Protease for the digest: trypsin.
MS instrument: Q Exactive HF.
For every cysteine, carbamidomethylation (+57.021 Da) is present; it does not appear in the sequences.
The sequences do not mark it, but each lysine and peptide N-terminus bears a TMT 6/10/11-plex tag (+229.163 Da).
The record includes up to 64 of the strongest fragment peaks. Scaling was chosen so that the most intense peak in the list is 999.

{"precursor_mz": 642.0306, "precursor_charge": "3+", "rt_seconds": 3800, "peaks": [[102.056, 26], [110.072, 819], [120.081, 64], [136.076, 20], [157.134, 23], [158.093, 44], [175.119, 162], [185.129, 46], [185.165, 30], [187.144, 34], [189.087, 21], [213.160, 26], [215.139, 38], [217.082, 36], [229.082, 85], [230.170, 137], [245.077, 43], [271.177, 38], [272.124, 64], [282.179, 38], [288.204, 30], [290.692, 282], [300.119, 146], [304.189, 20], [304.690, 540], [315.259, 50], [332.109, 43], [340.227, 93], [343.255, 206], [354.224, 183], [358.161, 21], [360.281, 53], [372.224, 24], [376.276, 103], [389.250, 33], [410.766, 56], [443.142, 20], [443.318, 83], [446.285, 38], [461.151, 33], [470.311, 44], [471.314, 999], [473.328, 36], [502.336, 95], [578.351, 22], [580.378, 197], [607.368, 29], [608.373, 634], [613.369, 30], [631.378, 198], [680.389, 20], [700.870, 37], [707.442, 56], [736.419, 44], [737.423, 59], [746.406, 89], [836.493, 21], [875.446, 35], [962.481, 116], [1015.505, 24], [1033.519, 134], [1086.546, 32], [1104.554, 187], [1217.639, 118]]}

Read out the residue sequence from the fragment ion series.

A precursor at m/z 642.0306 with charge 3+ means a neutral mass of 1923.070 Da.

Take water plus a proton (19.018) as the start and read the y series from the C-terminus:
y1 175.119: +156.101 = R
y2 288.204: +113.085 = L/I
y3 389.250: +101.046 = T
y4 502.336: +113.086 = L/I
y5 631.378: +129.042 = E
y6 746.406: +115.028 = D
y7 875.446: +129.040 = E
y8 962.481: +87.035 = S
y9 1033.519: +71.038 = A
y10 1104.554: +71.035 = A
y11 1217.639: +113.085 = L/I
How far from the last y ion to MH+? 706.44 = an open gap

b ions, from the N-terminus, starting at a proton (1.007):
b1 343.255: +342.248 = L/I with the terminal +229.16
b2 471.314: +128.059 = Q
b3 608.373: +137.059 = H
b4 707.442: +99.069 = V

The peptide LQHVLAASEDELTLR is the match, with a theoretical mass of 1923.063 Da. The masses do not tell L from I, so that choice is not read from the ladders.

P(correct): 99%
What each peak is: 175.119 (y1); 288.204 (y2); 389.250 (y3); 502.336 (y4); 631.378 (y5); 746.406 (y6); 875.446 (y7); 962.481 (y8); 1033.519 (y9); 1104.554 (y10); 1217.639 (y11); 343.255 (b1); 471.314 (b2); 608.373 (b3); 304.690 (b3^2); 707.442 (b4); 354.224 (b4^2); 410.766 (b5^2); 446.285 (b6^2); 158.093 (y1-NH3); 271.177 (y2-NH3); 372.224 (y3-NH3); 613.369 (y5-H2O); 1015.505 (y9-H2O); 1086.546 (y10-H2O); 315.259 (a1); 443.318 (a2); 580.378 (a3); 157.134 (int(LA-CO)); 185.129 (int(LA)); 185.165 (int(VL-CO)); 187.144 (int(LT-CO)); 189.087 (int(SE-CO)); 213.160 (int(VL)); 215.139 (int(LT)); 217.082 (int(SE)); 245.077 (int(ED)); 332.109 (int(SED)); 358.161 (int(DEL)); 461.151 (int(SEDE)); 102.056 (immonium E); 110.072 (immonium H); 230.170 (intact tag)